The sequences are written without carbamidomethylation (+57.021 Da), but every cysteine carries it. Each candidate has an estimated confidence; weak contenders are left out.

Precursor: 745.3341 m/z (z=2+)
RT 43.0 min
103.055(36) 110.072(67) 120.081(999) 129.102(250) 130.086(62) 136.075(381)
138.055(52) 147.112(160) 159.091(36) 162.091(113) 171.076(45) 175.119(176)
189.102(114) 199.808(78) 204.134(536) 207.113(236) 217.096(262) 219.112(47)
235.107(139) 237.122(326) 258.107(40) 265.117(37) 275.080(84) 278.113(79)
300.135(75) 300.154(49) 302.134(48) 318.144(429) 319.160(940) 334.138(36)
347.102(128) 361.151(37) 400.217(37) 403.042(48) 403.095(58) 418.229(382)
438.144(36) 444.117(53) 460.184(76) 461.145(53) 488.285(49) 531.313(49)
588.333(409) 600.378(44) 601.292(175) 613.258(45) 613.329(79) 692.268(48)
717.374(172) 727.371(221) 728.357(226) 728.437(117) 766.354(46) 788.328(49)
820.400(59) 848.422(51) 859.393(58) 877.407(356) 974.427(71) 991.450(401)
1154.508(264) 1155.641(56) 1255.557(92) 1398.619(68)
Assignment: FSTYNCEGLVN(+0.98)GK
Reliability: very high
Elemental formula: C64H96N16O23S | Error: -1.2 ppm | Explained intensity: 76% | Bond coverage: 11 of 12 | Order not shown by the fragments: F1-S2
Peaks accounted for: 120.081 F immonium, 319.160 y3, 204.134 y2, 318.144 b3-18, 588.333 y6, 991.450 y9, 418.229 y4, 136.075 Y immonium, 877.407 y8, 237.122 internal TY-28, 1154.508 y10, 217.096 b2-18, 129.102 y1-18, 207.113 a2, 717.374 y7, 147.112 y1, 235.107 b2, 347.102 internal CEG, 1255.557 y11, 275.080 internal NC, 278.113 internal YN, 460.184 internal CEGL, 974.427 y9-17, 130.086 y1-17, 859.393 y8-18, 461.145 internal NCEG, 300.154 internal EGL, 531.313 y5, 302.134 y3-17, 613.258 b5, 265.117 internal TY, 400.217 y4-18, 438.144 internal YNC

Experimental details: organism=Schistosoma mansoni. The sample: material: esophageal fragment of adult worm; time: adult, 45 days after mouse infection. Peptides were produced with trypsin as the protease. The mass spectrometer was Q Exactive HF.